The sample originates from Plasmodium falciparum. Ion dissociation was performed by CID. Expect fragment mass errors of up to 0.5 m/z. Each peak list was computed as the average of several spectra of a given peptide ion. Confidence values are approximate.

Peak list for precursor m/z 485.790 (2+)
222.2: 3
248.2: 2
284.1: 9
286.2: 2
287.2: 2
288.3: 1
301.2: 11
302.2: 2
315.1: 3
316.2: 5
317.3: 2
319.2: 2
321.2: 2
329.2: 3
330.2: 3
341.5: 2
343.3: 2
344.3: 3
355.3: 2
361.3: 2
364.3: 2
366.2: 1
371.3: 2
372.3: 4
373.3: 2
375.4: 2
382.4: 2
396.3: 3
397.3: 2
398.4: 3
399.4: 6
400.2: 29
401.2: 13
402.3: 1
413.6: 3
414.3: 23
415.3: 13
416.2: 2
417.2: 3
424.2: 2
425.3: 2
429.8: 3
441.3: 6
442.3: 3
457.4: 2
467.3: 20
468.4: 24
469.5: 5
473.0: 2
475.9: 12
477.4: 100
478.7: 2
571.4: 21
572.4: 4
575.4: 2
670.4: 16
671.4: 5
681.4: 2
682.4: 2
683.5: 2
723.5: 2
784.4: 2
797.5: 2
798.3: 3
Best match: WNVPIITK (confidence 95%)
Mods: none | Theoretical neutral mass: 969.5648 Da | Cleavages seen: 3 of 7 | Order taken from the database: P4-K8
Annotated peaks:
400.2 → b(3)
571.4 → y(5)
670.4 → y(6)
301.2 → b(2)
284.1 → b(2)-NH3
671.4 → y(6) M+1
372.3 → a(3)
572.4 → y(5) M+1
344.3 → y(3)-NH3
343.3 → y(3)-H2O
784.4 → y(7)